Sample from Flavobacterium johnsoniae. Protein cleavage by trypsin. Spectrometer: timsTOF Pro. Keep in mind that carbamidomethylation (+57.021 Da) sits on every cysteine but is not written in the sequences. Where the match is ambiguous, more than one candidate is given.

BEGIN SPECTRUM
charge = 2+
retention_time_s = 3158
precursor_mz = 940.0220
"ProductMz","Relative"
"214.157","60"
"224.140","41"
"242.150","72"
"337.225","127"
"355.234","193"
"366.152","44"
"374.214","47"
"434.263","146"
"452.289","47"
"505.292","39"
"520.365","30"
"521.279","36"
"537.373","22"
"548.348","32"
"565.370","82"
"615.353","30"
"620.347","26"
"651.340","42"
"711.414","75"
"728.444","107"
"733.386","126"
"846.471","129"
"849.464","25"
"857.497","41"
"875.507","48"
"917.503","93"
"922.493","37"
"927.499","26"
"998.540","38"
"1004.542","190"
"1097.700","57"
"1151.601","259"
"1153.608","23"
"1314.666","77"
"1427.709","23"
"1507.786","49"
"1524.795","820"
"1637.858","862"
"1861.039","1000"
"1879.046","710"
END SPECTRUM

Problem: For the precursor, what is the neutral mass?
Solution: Result 1878.029 Da; calc: (m/z − 1.00728) × 2.

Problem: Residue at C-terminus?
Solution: K, lysine.

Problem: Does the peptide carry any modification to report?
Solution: No, there is none to report.

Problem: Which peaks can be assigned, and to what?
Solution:
mz,ion
434.26,y4
505.29,y5
733.39,y7
846.47,y8
917.50,y9
1004.54,y10
1151.60,y11
1314.67,y12
1524.80,y14
1637.86,y15
242.15,b2
355.23,b3
452.29,b4
565.37,b5
728.44,b6
875.51,b7
1507.79,y14-NH3
224.14,b2-H2O
337.23,b3-H2O
548.35,b5-NH3
711.41,b6-NH3
857.50,b7-H2O
214.16,a2
537.37,a5
521.28,PLYF internal

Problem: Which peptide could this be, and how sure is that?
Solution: QILPLYFSALNNASISK
Probability correct: 99%